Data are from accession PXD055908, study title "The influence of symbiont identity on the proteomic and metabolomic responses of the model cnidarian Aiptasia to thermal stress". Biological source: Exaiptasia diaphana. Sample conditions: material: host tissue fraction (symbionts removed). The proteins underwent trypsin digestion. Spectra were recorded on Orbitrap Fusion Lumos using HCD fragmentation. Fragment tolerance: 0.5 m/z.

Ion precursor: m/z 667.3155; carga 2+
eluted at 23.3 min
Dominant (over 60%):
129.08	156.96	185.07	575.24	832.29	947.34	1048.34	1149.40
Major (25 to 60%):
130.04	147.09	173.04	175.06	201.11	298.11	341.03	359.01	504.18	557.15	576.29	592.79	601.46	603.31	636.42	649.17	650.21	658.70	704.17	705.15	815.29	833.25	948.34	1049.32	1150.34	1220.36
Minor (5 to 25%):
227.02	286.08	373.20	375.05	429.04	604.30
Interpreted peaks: {"y1 +R": 175.06, "y3 +AE": 375.05, "y4 +E": 504.18, "y5 +A": 575.24, "y6 +E": 704.17, "y7 +Q": 832.29, "y8 +D": 947.34, "y9 +T": 1048.34, "y10 +T": 1149.40, "y11 +A": 1220.36, "b2 +IA": 185.07, "b3 +T": 286.08, "a2 or y1-H2O": 156.96, "y5 isotope": 576.29, "y7 isotope": 833.25, "y8 isotope": 948.34, "y9 isotope": 1049.32, "y10 isotope": 1150.34}
Assignment: IATTDQEAEAER (confidence 99%)
Mods: none
Precursor error: +0.5 ppm
Matched intensity: 56%
Protein: E1 ubiquitin-activating enzyme (A0A913XYA1)
Residues: 810-821
Species: Exaiptasia diaphana
Observed mass: 1332.616 Da